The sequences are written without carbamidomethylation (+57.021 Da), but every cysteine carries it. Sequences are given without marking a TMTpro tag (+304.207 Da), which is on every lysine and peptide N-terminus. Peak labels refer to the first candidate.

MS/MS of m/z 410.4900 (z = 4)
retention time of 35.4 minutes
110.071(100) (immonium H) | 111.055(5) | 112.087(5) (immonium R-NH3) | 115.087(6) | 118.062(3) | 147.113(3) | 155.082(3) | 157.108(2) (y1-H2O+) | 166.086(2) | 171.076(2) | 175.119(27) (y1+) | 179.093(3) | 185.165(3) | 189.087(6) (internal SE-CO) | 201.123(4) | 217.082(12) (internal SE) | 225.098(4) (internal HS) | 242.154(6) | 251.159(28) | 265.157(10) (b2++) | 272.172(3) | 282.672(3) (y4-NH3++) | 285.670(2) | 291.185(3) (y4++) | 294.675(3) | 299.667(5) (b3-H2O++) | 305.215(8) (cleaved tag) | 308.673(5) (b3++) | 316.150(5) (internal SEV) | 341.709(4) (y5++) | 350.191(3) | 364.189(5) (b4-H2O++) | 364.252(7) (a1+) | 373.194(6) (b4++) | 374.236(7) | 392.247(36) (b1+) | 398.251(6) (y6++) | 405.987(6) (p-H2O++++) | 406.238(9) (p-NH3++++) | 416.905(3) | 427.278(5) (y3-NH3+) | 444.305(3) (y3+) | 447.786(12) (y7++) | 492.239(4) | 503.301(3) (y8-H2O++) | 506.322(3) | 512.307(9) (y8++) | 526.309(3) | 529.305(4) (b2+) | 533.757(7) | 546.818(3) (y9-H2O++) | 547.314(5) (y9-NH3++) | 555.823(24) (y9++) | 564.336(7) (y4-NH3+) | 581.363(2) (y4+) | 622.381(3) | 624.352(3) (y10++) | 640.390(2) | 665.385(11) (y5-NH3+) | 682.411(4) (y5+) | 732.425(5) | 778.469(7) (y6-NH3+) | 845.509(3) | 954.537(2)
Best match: SHSEVITHLRR, almost certain, 99%
PTMs: only the fixed ones
Elemental formula: C64[13C]7H120N22[15N]2O20
Precursor mass error: +1.4 ppm
Intensity explained: 76%
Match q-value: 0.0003
Species: Mus musculus
Observed mass: 1637.931 Da
Residues whose order the peaks leave open: L9-R10

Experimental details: The study covers Acyrthosiphon pisum and Mus musculus. Digestion: trypsin. Fragment ions were generated by HCD.